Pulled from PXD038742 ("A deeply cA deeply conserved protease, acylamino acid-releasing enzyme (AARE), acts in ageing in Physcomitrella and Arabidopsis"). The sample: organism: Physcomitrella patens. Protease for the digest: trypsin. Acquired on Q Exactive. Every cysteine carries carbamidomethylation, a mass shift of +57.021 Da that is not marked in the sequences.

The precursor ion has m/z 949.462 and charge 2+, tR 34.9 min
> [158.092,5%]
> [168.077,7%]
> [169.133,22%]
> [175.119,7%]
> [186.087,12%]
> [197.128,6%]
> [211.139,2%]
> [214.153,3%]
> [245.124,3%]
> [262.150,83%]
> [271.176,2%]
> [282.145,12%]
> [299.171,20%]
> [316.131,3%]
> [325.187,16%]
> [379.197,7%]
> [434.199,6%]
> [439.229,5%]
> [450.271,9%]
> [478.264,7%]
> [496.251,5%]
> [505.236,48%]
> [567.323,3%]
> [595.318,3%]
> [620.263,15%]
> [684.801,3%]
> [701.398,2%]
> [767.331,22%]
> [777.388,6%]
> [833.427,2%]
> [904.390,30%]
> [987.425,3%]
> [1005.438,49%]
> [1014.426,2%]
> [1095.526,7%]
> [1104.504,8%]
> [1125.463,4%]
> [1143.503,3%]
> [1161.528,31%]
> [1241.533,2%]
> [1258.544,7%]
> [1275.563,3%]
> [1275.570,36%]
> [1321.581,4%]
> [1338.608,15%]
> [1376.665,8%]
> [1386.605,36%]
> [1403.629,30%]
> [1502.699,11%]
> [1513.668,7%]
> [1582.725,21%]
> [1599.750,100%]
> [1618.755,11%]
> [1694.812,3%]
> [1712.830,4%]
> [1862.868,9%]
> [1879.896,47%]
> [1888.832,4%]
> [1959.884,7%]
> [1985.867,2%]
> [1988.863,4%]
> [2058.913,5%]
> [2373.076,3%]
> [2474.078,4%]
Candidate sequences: {"QGLPVQNGVTHFDAGDSR": "confident"}
Molecular formula: C80H124N26O28; Explained intensity: 81%; Bonds covered: 15 of 17; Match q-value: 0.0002; Measured neutral mass: 1896.909 Da
Ion assignments: 158.092 is a2, 168.077 is b2-H2O, 169.133 is int PV-CO, 175.119 is y1, 186.087 is b2, 197.128 is int PV, 245.124 is y2-NH3, 262.150 is y2, 271.176 is a3, 282.145 is b3-NH3, 299.171 is b3, 325.187 is int PVQ, 379.197 is b4-NH3, 434.199 is y4, 439.229 is int PVQN, 478.264 is b5-NH3, 496.251 is int PVQNG, 505.236 is y5, 595.318 is int PVQNGV, 620.263 is y6, 767.331 is y7, 777.388 is b8-NH3, 904.390 is y8, 987.425 is y9-H2O, 1005.438 is y9, 1104.504 is y10, 1161.528 is y11, 1258.544 is y12-NH3, 1275.570 is y12, 1376.665 is b13-NH3, 1386.605 is y13-NH3, 1403.629 is y13, 1502.699 is y14, 1582.725 is y15-NH3, 1599.750 is y15, 1618.755 is b16-H2O, 1694.812 is y16-H2O, 1712.830 is y16